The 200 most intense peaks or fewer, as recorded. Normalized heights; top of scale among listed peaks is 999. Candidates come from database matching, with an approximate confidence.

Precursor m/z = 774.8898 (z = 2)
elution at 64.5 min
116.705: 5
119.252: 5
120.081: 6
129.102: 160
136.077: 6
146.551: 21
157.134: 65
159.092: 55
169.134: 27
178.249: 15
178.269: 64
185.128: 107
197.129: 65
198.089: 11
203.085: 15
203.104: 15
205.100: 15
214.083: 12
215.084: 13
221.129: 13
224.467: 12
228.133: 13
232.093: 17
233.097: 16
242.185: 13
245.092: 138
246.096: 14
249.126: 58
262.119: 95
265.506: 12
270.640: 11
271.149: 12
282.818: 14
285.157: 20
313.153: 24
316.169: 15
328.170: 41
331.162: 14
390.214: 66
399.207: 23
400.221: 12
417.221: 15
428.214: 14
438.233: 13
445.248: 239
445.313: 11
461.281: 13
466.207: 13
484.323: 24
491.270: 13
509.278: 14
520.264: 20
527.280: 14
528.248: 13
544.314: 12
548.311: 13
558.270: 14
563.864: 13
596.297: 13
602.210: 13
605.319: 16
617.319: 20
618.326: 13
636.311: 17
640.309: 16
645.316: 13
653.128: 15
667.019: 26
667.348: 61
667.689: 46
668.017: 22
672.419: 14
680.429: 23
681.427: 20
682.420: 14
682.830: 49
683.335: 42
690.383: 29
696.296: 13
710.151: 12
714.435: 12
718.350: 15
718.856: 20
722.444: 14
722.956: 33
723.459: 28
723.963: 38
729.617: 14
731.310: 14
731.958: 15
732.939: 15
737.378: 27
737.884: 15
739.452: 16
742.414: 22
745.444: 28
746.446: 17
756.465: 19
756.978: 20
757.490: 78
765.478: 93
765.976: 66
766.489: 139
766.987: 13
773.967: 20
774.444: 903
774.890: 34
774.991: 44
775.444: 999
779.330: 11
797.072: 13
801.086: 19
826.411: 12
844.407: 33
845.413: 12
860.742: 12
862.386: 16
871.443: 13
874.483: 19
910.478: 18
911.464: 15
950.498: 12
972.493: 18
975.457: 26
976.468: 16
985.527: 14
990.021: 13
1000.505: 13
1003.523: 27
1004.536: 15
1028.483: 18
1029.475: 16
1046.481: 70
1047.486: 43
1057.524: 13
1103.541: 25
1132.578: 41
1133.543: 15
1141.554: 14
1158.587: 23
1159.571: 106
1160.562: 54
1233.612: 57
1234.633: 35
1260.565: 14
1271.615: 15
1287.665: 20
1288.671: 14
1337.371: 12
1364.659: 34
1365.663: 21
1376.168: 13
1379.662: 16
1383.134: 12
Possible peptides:
- LAMTEEEKNIKWG (confidence 99%)
Modified residues: none
Error: -0.2 ppm
Protein match: Elongation factor Tu, mitochondrial (TUFM, P49411)
Marked peaks: y2 262.119, y3 390.214, y6 745.444, y7 874.483, y8 1003.523, y9 1132.578, y10 1233.612, y10^2 617.319, y11 1364.659, y11^2 682.830, y12^2 718.350, b2 185.128, b3 316.169, b4 417.221, b9 1046.481, b10 1159.571, b11 1287.665, b12^2 737.378, y8-H2O 985.527, y9-NH3^2 558.270, b4-H2O 399.207, b5-H2O 528.248, b9-H2O 1028.483, b10-H2O 1141.554, a2 157.134, precursor^2 774.890, internal KNIK 484.323, imm(W) 159.092, y11^2 isotope 683.335, y12^2 isotope 718.856, b12^2 isotope 737.884, y6 isotope 746.446, b9 isotope 1047.486, b11 isotope 1288.671, y11 isotope 1365.663

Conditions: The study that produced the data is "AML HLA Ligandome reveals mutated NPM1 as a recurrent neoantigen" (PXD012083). This one is from Homo sapiens. Sample conditions: clinical group: acute myeloid leukemia; extract: HLA-bound peptides (immunoprecipitation). A protease was not used on the sample before the peptides were measured. Fragmentation was carried out by HCD.